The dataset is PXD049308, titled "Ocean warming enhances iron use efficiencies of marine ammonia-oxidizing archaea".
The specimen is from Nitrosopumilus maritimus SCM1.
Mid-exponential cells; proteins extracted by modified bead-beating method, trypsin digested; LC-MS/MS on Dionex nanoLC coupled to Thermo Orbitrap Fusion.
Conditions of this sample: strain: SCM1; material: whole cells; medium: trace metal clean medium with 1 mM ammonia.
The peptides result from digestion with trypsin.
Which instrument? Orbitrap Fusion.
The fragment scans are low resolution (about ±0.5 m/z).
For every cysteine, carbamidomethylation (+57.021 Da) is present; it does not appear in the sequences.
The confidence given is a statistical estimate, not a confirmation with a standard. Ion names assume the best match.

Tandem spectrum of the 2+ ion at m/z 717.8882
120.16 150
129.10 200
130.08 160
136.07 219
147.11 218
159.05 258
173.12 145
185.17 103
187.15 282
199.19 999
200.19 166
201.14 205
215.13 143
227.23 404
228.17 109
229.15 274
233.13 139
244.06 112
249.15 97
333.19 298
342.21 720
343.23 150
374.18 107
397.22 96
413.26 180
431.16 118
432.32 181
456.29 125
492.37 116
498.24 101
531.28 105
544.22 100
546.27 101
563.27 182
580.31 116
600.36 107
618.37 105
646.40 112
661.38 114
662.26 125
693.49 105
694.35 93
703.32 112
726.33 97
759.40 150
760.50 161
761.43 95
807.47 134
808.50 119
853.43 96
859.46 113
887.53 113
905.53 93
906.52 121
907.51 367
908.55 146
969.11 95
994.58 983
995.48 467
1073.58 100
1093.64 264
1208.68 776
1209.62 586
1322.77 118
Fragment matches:
120.16 → immonium F
129.10 → y1-H2O
147.11 → y1
159.05 → immonium W
199.19 → a2
227.23 → b2
333.19 → y2
342.21 → b3
413.26 → a4
432.32 → y3
531.28 → y4
646.40 → y5
661.38 → y11^2
760.50 → y6
761.43 → y6 13C
887.53 → b8-NH3
907.51 → y7
908.55 → y7 13C
994.58 → y8
995.48 → y8 13C
1093.64 → y9
1208.68 → y10
1209.62 → y10 13C
Assignment: LLDVSFNDVVWK (0.99)
Formula: C68H103N15O19; Calculated monoisotopic mass: 1433.7555 Da; Intensity explained: 60%; Bonds covered: 11 of 11; Source protein: Uncharacterized protein (Nmar_1201, A9A5U2); Order not shown by the fragments: none